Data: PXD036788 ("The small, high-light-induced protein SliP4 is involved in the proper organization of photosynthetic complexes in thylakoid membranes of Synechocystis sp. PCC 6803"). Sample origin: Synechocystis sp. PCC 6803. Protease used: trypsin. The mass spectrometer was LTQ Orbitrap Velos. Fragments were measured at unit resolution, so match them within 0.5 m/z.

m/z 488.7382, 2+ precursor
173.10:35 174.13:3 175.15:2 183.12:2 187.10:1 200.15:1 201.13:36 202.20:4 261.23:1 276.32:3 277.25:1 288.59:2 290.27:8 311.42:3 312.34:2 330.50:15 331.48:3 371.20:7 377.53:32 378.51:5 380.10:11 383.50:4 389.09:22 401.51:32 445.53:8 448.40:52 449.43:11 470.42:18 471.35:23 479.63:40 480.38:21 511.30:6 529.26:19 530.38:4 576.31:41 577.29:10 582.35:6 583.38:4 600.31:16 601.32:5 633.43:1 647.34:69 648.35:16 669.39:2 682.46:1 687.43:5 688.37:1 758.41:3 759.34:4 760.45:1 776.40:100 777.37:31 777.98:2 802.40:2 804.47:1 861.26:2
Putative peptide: SLEAQASDR
Est. probability: 99%
PTMs: none; Formula: C38H65N13O17; Calculated monoisotopic mass: 975.4621 Da; Mass error: -0.3 ppm; Matched intensity: 72%; Bonds covered: 7 of 8; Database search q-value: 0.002; Taxon: Synechocystis sp.; Precursor neutral mass: 975.462 Da; Peptide ends: one end was not made by the enzyme
What each peak is:
* 173.10 = a2+
* 175.15 = y1+
* 183.12 = b2-H2O+
* 201.13 = b2+
* 290.27 = y2+
* 389.09 = y7++
* 448.40 = y4+
* 449.43 = y4+ 13C
* 479.63 = prec-H2O++
* 511.30 = b5-H2O+
* 529.26 = b5+
* 530.38 = b5+ 13C
* 576.31 = y5+
* 577.29 = y5+ 13C
* 582.35 = b6-H2O+
* 600.31 = b6+
* 601.32 = b6+ 13C
* 647.34 = y6+
* 648.35 = y6+ 13C
* 669.39 = b7-H2O+
* 687.43 = b7+
* 688.37 = b7+ 13C
* 758.41 = y7-H2O+
* 759.34 = y7-NH3+
* 760.45 = y7-NH3+ 13C
* 776.40 = y7+
* 777.37 = y7+ 13C
* 802.40 = b8+